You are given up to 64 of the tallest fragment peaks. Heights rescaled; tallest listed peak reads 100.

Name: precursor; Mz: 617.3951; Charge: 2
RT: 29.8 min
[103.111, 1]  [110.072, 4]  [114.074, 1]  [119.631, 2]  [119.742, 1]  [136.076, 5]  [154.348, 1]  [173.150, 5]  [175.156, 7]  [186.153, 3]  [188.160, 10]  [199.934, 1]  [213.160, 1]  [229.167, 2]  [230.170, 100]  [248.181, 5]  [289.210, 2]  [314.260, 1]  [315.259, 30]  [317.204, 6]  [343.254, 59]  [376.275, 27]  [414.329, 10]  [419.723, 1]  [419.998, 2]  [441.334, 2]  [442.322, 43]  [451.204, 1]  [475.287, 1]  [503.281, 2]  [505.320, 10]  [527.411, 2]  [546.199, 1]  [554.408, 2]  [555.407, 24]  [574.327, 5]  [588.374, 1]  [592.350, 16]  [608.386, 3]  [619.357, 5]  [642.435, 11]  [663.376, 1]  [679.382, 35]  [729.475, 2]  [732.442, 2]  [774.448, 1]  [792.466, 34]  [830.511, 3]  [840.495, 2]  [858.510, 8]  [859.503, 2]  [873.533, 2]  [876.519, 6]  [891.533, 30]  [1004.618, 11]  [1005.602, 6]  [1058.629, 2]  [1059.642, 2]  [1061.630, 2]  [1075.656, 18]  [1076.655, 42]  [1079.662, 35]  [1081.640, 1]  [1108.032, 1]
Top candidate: [TMT6plex]-LVLSSEK[TMT6plex]
Probability: 0.99
PTMs: a TMT 6/10/11-plex tag on the N-terminus and a TMT 6/10/11-plex tag on K7 | Formula: C50[13C]8H102N10[15N]2O16 | Precursor mass error: +0.9 ppm | Matched intensity: 67% | Bonds covered: 6 of 6 | Neutral mass: 1232.776 Da
What each peak is: 376.275 (y1); 505.320 (y2); 592.350 (y3); 679.382 (y4); 792.466 (y5); 891.533 (y6); 343.254 (b1); 442.322 (b2); 555.407 (b3); 642.435 (b4); 729.475 (b5); 858.510 (b6); 774.448 (y5-H2O); 840.495 (b6-H2O); 315.259 (a1); 414.329 (a2); 527.411 (a3); 608.386 (precursor-H2O²⁺); 213.160 (internal VL); 230.170 (intact tag)

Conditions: organism=Homo sapiens. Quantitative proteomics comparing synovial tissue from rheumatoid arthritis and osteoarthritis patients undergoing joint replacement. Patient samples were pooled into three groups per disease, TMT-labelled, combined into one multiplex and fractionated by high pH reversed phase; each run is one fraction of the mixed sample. The digestion used trypsin. How were the spectra acquired? On Q Exactive, using HCD.